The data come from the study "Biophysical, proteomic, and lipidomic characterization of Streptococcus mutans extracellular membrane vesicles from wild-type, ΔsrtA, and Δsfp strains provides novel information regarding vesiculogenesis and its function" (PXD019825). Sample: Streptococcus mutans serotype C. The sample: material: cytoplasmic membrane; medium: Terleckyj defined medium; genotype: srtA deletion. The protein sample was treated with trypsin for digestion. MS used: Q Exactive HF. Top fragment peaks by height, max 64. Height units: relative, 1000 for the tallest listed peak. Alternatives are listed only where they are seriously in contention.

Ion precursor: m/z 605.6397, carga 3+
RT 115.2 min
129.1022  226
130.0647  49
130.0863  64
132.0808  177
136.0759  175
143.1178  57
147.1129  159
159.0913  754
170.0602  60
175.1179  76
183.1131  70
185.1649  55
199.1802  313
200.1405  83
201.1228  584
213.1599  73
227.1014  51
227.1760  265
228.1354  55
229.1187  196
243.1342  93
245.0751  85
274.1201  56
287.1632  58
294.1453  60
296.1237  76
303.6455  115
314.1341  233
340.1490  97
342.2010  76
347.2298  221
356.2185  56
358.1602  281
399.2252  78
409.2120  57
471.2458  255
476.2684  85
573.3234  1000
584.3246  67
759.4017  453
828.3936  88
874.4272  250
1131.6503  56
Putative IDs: {"LLEDLEDLDWPESIK": "99%"}
Error: -0.7 ppm; Intensity explained: 82%; Bonds covered: 11 of 14; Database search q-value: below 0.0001; From protein: Leucine--tRNA ligase (leuS, Q8DS85); Residues: 203-217; Taxon: Streptococcus mutans; Order not shown by the fragments: E6-D7, S13-I14
Peak annotations:
129.1022  226 y1-H2O
130.0647  49 none
130.0863  64 y1-NH3
132.0808  177 none
136.0759  175 none
143.1178  57 none
147.1129  159 y1
159.0913  754 Imm-W
170.0602  60 none
175.1179  76 none
183.1131  70 internal SI-H2O
185.1649  55 none
199.1802  313 a2
200.1405  83 none
201.1228  584 internal SI
213.1599  73 none
227.1014  51 internal PE
227.1760  265 b2
228.1354  55 none
229.1187  196 internal DL
243.1342  93 internal LE
245.0751  85 internal ED
274.1201  56 none
287.1632  58 y5++
294.1453  60 none
296.1237  76 internal PES-H2O
303.6455  115 none
314.1341  233 internal PES
340.1490  97 internal LED-H2O
342.2010  76 none
347.2298  221 y3
356.2185  56 b3
358.1602  281 internal LED
399.2252  78 none
409.2120  57 none
471.2458  255 b4
476.2684  85 y4
573.3234  1000 y5
584.3246  67 b5
759.4017  453 y6
828.3936  88 b7
874.4272  250 y7
1131.6503  56 none